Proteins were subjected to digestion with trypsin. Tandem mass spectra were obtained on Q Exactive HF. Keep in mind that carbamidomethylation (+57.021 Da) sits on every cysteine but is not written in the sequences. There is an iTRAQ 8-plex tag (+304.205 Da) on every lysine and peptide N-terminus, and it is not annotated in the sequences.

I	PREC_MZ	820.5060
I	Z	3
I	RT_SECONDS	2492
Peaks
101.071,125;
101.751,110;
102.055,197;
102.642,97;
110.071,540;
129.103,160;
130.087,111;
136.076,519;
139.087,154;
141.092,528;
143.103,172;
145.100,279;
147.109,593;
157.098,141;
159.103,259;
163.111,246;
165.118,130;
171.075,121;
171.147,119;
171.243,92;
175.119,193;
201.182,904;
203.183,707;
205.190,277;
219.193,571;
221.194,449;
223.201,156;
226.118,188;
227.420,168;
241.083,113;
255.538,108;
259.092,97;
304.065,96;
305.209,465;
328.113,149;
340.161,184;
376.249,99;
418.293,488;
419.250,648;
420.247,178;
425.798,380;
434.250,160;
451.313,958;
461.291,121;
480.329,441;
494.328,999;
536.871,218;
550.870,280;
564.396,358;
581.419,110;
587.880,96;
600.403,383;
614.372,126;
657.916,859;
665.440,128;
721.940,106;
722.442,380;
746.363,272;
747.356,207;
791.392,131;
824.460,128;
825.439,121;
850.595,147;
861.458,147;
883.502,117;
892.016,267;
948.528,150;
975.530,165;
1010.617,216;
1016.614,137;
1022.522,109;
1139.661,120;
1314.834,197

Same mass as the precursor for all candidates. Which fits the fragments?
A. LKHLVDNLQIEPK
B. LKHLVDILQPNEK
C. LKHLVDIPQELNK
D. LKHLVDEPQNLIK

LKHLVDEPQNLIK, option D.

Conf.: secure
Assigned peaks: immonium Q 101.07 | immonium E 102.06 | immonium H 110.07 | cleaved tag 305.21 | int. PQN 340.16 | b1 418.29 | b2++ 425.80 | y1 451.31 | b3++ 494.33 | b4++ 550.87 | y2 564.40 | b5++ 600.40 | b6++ 657.92 | b7++ 722.44 | b2 850.60 | b10-NH3++ 883.50 | b10++ 892.02 | b6 1314.83